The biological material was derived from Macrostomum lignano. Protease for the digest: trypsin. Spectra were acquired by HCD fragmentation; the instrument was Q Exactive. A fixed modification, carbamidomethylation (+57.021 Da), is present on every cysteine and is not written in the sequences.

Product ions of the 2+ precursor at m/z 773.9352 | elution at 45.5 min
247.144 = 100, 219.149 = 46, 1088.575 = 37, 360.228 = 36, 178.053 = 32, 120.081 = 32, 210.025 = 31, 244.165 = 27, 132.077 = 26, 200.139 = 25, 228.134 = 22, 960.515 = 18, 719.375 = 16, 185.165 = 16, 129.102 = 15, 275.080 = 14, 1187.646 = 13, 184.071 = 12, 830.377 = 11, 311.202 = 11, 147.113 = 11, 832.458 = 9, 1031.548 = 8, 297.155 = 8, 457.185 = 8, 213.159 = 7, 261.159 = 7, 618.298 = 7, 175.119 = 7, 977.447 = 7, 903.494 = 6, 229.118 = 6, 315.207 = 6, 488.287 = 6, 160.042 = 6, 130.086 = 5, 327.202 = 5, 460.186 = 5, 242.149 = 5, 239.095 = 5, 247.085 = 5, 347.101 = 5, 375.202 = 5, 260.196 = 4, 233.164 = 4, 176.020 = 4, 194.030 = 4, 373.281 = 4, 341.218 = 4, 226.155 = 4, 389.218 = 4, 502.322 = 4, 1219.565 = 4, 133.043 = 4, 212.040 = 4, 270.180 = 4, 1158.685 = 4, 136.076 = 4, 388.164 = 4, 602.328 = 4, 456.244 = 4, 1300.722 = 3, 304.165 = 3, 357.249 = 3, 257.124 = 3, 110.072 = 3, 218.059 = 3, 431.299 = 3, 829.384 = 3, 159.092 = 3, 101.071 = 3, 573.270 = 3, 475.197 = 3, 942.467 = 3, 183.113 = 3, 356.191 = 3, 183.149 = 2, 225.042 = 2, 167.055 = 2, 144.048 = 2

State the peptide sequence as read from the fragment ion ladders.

Converting the precursor at m/z 773.9352 (2+) to neutral mass gives 1545.856 Da.

The y series is read from the C-terminus and starts from water plus a proton (19.018):
y1 147.113: +128.095 = K
y2 260.196: +113.083 = L/I
y3 373.281: +113.085 = L/I
y4 502.322: +129.041 = E
y6 719.375: +217.053 = possibly C(+57.02) + G (order not shown)
y7 832.458: +113.083 = L/I
y8 903.494: +71.036 = A
y9 960.515: +57.021 = G
y10 1031.548: +71.033 = A
y11 1088.575: +57.027 = G
y12 1187.646: +99.071 = V
y13 1300.722: +113.076 = L/I
What remains between the final y ion and the whole peptide (MH+)? 246.14 = possibly F + V (order not shown)

b ladder (N-terminus first), start = proton (1.007):
b2 247.144: +246.137 = possibly F + V (order not shown)
b3 360.228: +113.084 = L/I

Reading, N- to C-terminus: (246.137 Da)LVGAGAL(217.053 Da)ELLK (unresolved stretches are given as masses). Any L could be I.

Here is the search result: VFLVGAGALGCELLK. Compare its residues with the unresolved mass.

VF accounts for the 246.137 gap (calc. 246.137).
GC[Carbamidomethyl] accounts for the 217.053 gap (calc. 217.052).
The whole peptide comes to 1545.859 Da, against 1545.856 measured.

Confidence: almost certain, 99%
Ion assignments:
147.113 → y1
260.196 → y2
373.281 → y3
502.322 → y4
719.375 → y6
832.458 → y7
903.494 → y8
960.515 → y9
1031.548 → y10
1088.575 → y11
1187.646 → y12
1300.722 → y13
247.144 → b2
360.228 → b3
129.102 → y1-H2O
130.086 → y1-NH3
219.149 → a2
185.165 → int LV-CO
213.159 → int LV
218.059 → int GC
228.134 → int VGA
233.164 → int FL-CO
242.149 → int GAL
257.124 → int GAGA
261.159 → int FL
270.180 → int LVG
341.218 → int LVGA
347.101 → int GCE
460.186 → int LGCE
120.081 → imm(F)
133.043 → imm(C(cam))